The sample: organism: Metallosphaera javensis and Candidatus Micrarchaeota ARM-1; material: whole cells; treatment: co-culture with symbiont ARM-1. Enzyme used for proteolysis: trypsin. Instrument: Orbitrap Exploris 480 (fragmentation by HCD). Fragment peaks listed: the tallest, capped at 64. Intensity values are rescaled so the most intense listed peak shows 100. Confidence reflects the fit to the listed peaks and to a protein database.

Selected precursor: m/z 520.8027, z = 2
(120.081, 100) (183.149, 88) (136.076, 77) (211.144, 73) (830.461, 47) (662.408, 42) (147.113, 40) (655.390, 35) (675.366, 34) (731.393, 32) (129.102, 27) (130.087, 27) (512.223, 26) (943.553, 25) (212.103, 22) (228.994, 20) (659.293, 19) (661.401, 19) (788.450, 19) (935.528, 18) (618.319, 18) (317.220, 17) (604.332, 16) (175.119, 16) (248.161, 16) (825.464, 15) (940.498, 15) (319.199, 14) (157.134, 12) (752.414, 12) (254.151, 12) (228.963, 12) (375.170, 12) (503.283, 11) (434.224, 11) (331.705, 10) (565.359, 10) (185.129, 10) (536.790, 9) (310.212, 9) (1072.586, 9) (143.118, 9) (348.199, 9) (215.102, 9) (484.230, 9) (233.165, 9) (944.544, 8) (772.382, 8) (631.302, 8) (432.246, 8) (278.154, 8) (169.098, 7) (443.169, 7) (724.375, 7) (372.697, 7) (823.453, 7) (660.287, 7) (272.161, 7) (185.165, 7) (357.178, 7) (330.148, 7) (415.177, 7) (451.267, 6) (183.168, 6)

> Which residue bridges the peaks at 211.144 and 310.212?
The interval measures 99.068 and matches valine (V), residue mass 99.068.

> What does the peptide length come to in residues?
10 residues in total.

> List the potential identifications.
PLVLDADGLK
ID confidence: very strong, 99%

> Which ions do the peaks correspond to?
129.102 = y1-H2O; 130.087 = y1-NH3; 147.113 = y1; 183.149 = a2; 211.144 = b2; 310.212 = b3; 317.220 = y3; 357.178 = ADGL internal; 432.246 = y4; 503.283 = y5; 731.393 = y7; 830.461 = y8; 943.553 = y9

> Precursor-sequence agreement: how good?
Calculated m/z 520.8030 implies an error of -0.5 ppm.

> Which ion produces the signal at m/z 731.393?
The identity of the m/z 731.393 peak is y7: the last 7 residues (LDADGLK), charge 1+.

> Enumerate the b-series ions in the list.
b2 and b3.

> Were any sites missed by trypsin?
Zero missed sites.